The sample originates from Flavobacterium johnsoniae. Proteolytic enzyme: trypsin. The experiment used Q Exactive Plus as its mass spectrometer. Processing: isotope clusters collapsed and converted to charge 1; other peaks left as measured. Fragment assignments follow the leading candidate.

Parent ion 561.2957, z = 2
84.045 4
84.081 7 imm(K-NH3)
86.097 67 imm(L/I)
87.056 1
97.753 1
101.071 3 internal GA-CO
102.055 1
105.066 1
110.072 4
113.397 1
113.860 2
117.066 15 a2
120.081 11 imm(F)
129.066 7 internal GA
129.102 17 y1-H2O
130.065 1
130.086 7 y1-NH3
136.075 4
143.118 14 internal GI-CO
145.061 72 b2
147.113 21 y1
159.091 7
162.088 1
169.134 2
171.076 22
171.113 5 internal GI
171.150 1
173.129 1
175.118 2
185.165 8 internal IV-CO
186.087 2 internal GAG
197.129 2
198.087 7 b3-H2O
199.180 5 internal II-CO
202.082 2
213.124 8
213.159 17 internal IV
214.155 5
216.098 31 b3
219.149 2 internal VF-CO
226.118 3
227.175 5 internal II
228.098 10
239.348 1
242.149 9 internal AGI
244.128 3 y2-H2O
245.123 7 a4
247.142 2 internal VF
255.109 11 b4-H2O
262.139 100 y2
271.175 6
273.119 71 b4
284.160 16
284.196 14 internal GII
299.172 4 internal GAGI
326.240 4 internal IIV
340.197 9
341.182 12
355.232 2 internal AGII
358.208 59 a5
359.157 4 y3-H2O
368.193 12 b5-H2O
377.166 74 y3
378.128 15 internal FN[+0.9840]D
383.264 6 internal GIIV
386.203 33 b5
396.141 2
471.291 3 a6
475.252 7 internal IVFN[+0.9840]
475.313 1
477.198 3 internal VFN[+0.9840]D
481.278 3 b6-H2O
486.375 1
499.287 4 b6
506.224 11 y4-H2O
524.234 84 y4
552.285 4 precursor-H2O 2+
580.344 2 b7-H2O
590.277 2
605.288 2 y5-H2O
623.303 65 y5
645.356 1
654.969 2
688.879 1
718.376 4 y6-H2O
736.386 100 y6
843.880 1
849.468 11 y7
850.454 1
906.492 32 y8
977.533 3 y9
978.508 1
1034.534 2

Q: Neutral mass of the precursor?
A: Taking the proton mass 1.00728 off the m/z and then multiplying by 2 gives 1120.577 Da.

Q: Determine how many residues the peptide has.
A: 11 residues in total.

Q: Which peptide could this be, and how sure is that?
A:
#1 SGAGIIVFN[+0.9840]DK 99%

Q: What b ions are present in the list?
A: b2, b3, b4, b5 and b6.